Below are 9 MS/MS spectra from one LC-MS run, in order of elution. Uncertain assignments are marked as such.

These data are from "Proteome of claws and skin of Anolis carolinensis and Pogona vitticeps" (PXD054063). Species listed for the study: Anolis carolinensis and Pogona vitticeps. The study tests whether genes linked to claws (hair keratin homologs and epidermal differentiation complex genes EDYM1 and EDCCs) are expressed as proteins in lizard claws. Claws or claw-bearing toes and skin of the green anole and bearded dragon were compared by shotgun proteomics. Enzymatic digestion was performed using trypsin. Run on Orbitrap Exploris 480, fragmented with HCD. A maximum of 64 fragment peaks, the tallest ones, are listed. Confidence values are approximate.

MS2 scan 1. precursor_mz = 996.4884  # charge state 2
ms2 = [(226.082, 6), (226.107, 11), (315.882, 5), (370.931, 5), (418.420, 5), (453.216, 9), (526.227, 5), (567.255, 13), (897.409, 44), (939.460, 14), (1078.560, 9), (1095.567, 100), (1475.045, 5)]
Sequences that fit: no confident match

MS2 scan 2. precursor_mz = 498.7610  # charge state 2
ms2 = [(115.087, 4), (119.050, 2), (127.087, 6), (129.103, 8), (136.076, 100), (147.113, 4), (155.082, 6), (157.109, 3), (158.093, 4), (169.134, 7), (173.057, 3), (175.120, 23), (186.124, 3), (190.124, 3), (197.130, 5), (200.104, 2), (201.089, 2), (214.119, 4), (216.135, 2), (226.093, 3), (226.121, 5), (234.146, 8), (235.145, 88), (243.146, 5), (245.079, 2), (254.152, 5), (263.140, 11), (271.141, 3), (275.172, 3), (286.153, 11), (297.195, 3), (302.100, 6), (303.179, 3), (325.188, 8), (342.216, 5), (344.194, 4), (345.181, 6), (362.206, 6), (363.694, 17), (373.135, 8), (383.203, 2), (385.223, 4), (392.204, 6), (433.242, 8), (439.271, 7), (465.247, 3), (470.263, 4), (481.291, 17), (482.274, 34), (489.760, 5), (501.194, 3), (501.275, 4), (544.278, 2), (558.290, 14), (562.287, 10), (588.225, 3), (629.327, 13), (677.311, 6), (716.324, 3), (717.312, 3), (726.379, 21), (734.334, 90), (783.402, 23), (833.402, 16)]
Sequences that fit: {"GGVGPAGPEGAK": "95%"}
Fragment annotation: y1 (147.113); y3 (275.172); y6 (558.290); y7 (629.327); y8 (726.379); y8 2+ (363.694); y9 (783.402); y9 2+ (392.204); b3 (214.119); b4 (271.141); y1-H2O (129.103); y9-H2O 2+ (383.203); a3 (186.124); a4 (243.146); precursor-H2O 2+ (489.760)

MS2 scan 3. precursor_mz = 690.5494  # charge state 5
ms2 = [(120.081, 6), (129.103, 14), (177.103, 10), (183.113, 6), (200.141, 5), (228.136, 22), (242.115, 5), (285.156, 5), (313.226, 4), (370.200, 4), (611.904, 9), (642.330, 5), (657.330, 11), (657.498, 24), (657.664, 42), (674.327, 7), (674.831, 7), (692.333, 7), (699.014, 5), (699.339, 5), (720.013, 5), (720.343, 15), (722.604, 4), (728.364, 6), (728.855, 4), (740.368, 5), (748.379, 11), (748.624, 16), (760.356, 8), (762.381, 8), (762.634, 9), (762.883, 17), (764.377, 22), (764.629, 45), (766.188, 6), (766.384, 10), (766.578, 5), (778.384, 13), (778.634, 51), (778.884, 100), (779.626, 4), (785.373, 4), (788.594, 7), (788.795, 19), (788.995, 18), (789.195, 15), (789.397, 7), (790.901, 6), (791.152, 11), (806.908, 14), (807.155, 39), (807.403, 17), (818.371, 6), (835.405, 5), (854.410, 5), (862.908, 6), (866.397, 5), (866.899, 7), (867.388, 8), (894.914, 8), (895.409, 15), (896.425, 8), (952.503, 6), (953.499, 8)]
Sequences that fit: unknown

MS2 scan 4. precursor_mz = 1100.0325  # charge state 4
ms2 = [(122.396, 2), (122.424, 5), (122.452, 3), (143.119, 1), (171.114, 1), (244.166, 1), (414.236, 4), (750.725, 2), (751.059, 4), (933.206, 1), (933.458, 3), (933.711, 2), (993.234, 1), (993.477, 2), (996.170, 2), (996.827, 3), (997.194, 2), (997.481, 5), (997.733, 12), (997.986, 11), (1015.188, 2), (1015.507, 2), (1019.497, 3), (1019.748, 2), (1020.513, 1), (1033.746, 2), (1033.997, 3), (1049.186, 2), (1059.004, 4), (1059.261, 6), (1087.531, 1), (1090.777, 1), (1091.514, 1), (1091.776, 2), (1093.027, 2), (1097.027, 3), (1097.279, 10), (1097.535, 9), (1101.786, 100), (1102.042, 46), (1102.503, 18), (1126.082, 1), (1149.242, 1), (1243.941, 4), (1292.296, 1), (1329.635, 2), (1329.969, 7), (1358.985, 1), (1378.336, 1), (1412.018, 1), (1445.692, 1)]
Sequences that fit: unidentified

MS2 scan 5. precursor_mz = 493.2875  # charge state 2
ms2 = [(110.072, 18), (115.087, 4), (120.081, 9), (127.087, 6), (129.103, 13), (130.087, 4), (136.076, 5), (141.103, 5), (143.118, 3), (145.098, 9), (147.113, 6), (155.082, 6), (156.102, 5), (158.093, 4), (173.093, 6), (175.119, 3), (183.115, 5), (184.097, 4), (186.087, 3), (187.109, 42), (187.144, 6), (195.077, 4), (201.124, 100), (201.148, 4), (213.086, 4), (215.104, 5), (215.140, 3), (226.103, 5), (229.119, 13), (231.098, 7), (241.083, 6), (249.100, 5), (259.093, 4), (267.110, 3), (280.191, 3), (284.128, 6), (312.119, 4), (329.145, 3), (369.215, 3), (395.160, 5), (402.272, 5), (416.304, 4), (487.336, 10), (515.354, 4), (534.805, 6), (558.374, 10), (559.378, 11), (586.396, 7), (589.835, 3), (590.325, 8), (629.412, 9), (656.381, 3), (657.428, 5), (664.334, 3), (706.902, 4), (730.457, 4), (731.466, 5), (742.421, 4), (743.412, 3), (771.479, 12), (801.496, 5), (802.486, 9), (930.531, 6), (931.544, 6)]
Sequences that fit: {"DVNAAIAAIK": "90%"}
Fragment annotation: y1 (147.113); y4 (402.272); y5 (515.354); y6 (586.396); y7 (657.428); y8 (771.479); b2 (215.104); b3 (329.145); y1-H2O (129.103); y1-NH3 (130.087); b3-NH3 (312.119); a2 (187.109)

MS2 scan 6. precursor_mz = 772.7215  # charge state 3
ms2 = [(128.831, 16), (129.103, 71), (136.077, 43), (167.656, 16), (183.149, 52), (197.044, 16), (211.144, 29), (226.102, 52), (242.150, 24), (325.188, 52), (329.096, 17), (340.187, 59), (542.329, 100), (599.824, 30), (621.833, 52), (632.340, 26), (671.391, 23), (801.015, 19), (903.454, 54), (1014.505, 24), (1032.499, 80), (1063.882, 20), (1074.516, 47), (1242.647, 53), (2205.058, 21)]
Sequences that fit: {"VAAINYAGQGEPIEMTEPVQAK": "90%"}
Fragment annotation: y5 (542.329); y8 (903.454); y9 (1032.499); y11 (1242.647); y11 2+ (621.833); b3 (242.150); b6 (632.340); b11 (1074.516); y1-H2O (129.103); y9-H2O (1014.505); internal PI-CO (183.149); internal PI (211.144); internal PVQ (325.188); internal EPI (340.187); Y immonium (136.077)

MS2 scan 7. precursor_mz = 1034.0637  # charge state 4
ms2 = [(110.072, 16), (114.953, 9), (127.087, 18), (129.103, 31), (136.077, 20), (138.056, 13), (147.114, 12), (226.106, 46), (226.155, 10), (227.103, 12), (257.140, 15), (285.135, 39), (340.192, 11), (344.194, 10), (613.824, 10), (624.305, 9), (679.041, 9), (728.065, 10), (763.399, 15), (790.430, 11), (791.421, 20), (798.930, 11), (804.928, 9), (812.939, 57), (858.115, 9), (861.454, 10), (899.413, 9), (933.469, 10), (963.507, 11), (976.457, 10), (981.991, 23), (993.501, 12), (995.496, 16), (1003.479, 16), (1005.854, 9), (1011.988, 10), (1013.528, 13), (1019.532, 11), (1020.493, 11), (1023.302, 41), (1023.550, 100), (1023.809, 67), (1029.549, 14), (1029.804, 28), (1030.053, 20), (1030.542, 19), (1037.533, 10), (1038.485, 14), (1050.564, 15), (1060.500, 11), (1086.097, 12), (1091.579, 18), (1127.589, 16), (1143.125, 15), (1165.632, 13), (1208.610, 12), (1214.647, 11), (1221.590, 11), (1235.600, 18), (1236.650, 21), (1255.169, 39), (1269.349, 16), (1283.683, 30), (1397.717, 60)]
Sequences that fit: unknown

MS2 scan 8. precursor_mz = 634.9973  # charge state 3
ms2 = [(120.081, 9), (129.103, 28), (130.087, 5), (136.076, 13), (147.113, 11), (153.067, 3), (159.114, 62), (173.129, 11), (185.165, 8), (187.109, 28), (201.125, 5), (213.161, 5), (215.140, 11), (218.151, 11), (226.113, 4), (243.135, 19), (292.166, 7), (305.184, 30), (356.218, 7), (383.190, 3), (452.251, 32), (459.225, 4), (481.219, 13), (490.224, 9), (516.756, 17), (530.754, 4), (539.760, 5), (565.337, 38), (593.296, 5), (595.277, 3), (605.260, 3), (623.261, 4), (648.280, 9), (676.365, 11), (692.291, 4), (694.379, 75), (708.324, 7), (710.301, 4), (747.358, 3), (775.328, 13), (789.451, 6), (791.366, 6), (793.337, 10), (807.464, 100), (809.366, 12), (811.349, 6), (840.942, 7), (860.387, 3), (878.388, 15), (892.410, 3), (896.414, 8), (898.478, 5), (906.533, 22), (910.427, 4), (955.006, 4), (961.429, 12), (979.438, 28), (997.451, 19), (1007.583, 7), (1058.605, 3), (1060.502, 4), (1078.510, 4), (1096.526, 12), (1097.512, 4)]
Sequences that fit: {"SVYKDDTSTVLELFSAK": "99%"}
Fragment annotation: y1 (147.113); y2 (218.151); y3 (305.184); y4 (452.251); y5 (565.337); y6 (694.379); y7 (807.464); y8 (906.533); y9 (1007.583); b2 (187.109); b5 (593.296); b6 (708.324); b7 (809.366); b9 (997.451); b10 (1096.526); y1-H2O (129.103); y1-NH3 (130.087); y2-NH3 (201.125); y6-H2O (676.365); y7-H2O (789.451); b7-H2O (791.366); b8-H2O (878.388); b9-H2O (979.438); b9-H2O 2+ (490.224); b10-H2O (1078.510); b10-H2O 2+ (539.760); a2 (159.114); internal VL-CO (185.165); internal VL (213.161); internal LE-CO (215.140); internal LE (243.135); internal YK (292.166); internal LEL (356.218); F immonium (120.081); Y immonium (136.076)

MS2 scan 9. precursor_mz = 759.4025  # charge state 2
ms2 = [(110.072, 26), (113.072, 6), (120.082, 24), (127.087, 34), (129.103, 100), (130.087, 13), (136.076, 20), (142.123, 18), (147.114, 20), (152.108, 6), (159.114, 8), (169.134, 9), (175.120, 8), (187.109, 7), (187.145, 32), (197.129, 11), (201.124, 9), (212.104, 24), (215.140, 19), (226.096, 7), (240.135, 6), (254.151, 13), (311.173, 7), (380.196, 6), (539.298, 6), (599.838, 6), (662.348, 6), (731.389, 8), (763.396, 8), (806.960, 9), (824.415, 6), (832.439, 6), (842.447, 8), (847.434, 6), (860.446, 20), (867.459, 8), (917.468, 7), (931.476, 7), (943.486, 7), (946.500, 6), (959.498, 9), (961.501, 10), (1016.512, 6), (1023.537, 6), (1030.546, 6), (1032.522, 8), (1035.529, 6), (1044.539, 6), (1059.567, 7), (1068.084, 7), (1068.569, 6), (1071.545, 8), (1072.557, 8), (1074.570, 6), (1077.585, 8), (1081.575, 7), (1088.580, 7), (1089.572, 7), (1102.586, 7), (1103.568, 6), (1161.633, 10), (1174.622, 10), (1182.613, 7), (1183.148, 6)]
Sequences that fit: none found